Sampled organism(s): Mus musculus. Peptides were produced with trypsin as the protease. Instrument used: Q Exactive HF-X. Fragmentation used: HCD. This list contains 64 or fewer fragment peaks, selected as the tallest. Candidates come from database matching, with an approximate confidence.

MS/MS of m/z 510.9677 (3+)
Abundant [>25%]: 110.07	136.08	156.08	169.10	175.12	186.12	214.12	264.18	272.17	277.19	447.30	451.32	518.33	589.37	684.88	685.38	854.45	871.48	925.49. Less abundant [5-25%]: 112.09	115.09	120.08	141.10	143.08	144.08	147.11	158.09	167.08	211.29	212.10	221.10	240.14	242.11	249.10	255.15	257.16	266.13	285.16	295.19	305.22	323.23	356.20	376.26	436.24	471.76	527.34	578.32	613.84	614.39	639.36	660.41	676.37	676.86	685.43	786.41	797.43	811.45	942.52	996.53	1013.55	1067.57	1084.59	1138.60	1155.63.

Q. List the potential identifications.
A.
  [TMTpro]-AAAAAGGTEVRPR	0.99

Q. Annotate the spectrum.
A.
112.09 imm. R-NH3
158.09 y1-NH3
175.12 y1
214.12 int. AAA
255.15 y2-NH3
264.18 y4²⁺
272.17 y2
285.16 int. AAAA
305.22 intact tag
436.24 y8²⁺
447.30 b2
471.76 y9²⁺
518.33 b3
527.34 y4
578.32 y12²⁺
589.37 b4
639.36 y5-NH3
660.41 b5
797.43 y7-NH3
854.45 y8-NH3
871.48 y8
925.49 y9-NH3
942.52 y9
996.53 y10-NH3
1013.55 y10
1067.57 y11-NH3
1084.59 y11
1138.60 y12-NH3
1155.63 y12

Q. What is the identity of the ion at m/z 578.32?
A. The signal at m/z 578.32 corresponds to y12²⁺, namely the last 12 residues (AAAAGGTEVRPR), charge 2+.

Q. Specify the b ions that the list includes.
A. b2, b3, b4 and b5.